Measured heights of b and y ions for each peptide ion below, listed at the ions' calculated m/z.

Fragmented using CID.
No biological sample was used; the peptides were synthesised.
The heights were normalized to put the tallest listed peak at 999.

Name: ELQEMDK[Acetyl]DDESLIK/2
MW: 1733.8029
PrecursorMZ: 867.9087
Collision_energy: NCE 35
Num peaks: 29
260.197 40 y2
371.193 80 b3
373.281 60 y3
460.313 210 y4
500.235 60 b4
589.356 90 y5
618.295 20 y10^2+
631.276 90 b5
638.256 20 b10^2+
681.772 30 b11^2+
682.816 60 y11^2+
704.383 210 y6
738.314 290 b12^2+
746.845 539 y12^2+
794.856 20 b13^2+
803.387 90 y13^2+
819.409 549 y7
916.408 120 b7
989.515 410 y8
1031.435 70 b8
1104.542 999 y9
1146.462 50 b9
1235.582 500 y10
1275.505 100 b10
1362.537 40 b11
1364.625 410 y11
1475.621 60 b12
1492.684 30 y12
1588.705 200 b13

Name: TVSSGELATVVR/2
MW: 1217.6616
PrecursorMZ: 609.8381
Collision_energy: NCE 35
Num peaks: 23
175.119 20 y1
201.123 190 b2
274.187 90 y2
288.155 60 b3
373.256 130 y3
375.187 10 b4
422.748 10 y8^2+
432.209 30 b5
474.303 340 y4
509.780 330 y10^2+
545.341 300 y5
559.314 30 y11^2+
561.251 70 b6
658.425 170 y6
674.336 80 b7
745.373 100 b8
787.467 100 y7
844.489 170 y8
846.420 50 b9
931.521 170 y9
945.489 40 b10
1018.553 999 y10
1044.557 50 b11

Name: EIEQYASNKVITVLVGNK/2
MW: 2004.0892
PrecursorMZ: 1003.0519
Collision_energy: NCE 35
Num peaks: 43
318.177 307 y3
372.177 77 b3
417.246 461 y4
500.235 115 b4
530.330 884 y5
532.256 38 b9^2+
535.850 77 y10^2+
581.791 77 b10^2+
592.872 77 y11^2+
629.398 307 y6
636.388 38 y12^2+
663.298 154 b5
671.906 154 y13^2+
688.856 307 b12^2+
730.446 999 y7
734.336 154 b6
753.438 230 y14^2+
794.933 154 b14^2+
817.467 500 y15^2+
821.368 115 b7
843.530 653 y8
844.467 269 b15^2+
872.978 230 b16^2+
881.989 884 y16^2+
929.999 346 b17^2+
935.411 230 b8
938.531 999 y17^2+
942.598 807 y9
1063.505 115 b9
1070.693 307 y10
1162.574 577 b10
1184.736 269 y11
1271.768 768 y12
1275.658 538 b11
1342.805 692 y13
1376.706 115 b12
1475.774 384 b13
1505.869 384 y14
1588.858 154 b14
1633.927 77 y15
1687.927 307 b15
1744.948 77 b16
1858.991 77 b17

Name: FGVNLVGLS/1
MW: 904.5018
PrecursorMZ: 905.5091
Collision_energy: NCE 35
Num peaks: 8
418.208 46 b4
488.308 31 y5
531.293 154 b5
602.351 138 y6
630.361 522 b6
687.382 169 b7
701.419 92 y7
800.466 999 b8

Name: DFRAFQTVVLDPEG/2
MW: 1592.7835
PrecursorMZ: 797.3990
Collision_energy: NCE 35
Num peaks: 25
302.135 709 y3
417.162 529 y4
419.204 20 b3
483.246 20 b8^2+
490.241 10 b4
530.246 210 y5
532.780 50 b9^2+
589.322 30 b10^2+
629.314 589 y6
637.309 60 b5
646.835 60 b11^2+
666.351 50 y12^2+
695.362 60 b12^2+
728.383 50 y7
739.886 40 y13^2+
759.883 170 b13^2+
765.368 130 b6
829.430 60 y8
866.416 60 b7
957.489 30 y9
965.484 819 b8
1064.552 679 b9
1175.594 20 y11
1177.636 999 b10
1292.663 969 b11